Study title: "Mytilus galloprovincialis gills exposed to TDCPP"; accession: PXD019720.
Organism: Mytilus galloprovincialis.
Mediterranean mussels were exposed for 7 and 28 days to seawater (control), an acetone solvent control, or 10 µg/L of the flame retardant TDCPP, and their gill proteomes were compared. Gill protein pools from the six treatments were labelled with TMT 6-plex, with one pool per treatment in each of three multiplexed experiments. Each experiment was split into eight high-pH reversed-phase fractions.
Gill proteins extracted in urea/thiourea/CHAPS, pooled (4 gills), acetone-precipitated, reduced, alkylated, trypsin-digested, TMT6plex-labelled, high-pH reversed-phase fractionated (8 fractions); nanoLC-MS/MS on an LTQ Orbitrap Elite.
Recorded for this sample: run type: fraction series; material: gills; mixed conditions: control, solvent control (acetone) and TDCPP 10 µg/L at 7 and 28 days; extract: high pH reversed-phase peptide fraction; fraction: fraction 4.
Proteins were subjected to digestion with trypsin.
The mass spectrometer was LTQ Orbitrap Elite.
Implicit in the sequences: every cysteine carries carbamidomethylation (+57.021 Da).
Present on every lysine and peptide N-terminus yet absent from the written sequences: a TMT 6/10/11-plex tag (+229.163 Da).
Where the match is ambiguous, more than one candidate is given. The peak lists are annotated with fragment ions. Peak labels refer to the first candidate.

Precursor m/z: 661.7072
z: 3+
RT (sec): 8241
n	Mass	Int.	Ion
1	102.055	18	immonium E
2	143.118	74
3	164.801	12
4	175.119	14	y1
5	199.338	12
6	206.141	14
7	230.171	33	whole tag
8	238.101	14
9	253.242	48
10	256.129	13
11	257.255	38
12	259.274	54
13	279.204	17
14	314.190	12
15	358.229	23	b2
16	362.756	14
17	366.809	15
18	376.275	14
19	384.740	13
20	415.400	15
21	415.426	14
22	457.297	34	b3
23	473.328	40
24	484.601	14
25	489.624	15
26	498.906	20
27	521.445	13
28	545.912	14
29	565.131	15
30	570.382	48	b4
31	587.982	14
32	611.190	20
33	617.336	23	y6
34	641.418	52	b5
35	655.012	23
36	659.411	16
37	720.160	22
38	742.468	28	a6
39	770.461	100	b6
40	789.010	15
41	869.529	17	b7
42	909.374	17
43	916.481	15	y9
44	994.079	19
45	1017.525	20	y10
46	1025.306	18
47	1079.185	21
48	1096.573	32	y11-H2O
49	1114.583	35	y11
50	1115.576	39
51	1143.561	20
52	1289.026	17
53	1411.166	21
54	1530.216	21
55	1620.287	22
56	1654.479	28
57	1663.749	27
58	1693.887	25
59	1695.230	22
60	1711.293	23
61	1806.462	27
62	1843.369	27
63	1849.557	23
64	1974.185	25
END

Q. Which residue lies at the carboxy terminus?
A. Arginine (R)

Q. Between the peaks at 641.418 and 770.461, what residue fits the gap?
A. Gap of 129.043 observed, consistent with residue mass 129.043 for glutamate (E).

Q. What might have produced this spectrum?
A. GAVLAEVPTAEVTGQVGR [secure, 99%]

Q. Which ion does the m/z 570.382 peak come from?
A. Peak m/z 570.382 -> b4: the first 4 residues (GAVL), charge 1+.

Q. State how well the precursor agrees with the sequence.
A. Error in ppm: -0.1 (calculated m/z 661.7073).

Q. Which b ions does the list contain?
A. b2, b3, b4, b5, b6 and b7.